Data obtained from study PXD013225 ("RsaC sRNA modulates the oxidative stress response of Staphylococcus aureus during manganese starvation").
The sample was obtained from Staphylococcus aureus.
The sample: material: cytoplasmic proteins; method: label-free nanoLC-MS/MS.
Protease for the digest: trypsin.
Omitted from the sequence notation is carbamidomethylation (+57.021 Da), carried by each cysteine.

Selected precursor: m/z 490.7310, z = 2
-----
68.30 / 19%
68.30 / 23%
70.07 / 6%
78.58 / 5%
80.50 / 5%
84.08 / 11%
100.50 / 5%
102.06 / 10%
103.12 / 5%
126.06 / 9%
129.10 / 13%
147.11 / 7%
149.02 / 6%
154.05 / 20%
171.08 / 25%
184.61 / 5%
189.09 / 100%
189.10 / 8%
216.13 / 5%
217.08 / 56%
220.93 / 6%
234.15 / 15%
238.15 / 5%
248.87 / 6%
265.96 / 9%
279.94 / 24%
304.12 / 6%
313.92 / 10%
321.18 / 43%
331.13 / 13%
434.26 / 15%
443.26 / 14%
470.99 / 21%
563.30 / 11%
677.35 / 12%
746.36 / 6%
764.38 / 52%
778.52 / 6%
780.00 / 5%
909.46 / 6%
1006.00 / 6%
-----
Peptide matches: {"SESNEISSK": 0.99}
PTMs: none | Chemical formula: C38H65N11O19 | Bonds covered: 7 of 8 | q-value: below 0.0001 | Source protein: HTH-type transcriptional regulator SarR (sarR, Q7A2M3) | Species: Staphylococcus aureus | Measured neutral mass: 979.447 Da | Residues whose order the peaks leave open: S1-E2
Peaks accounted for: K-NH3 immonium 84.08 | E immonium 102.06 | y1-H2O 129.10 | y1 147.11 | a2 189.09 | y2-H2O 216.13 | b2 217.08 | y2 234.15 | b3 304.12 | y3 321.18 | ESN internal 331.13 | y4 434.26 | y5 563.30 | y6 677.35 | y7-H2O 746.36 | y7 764.38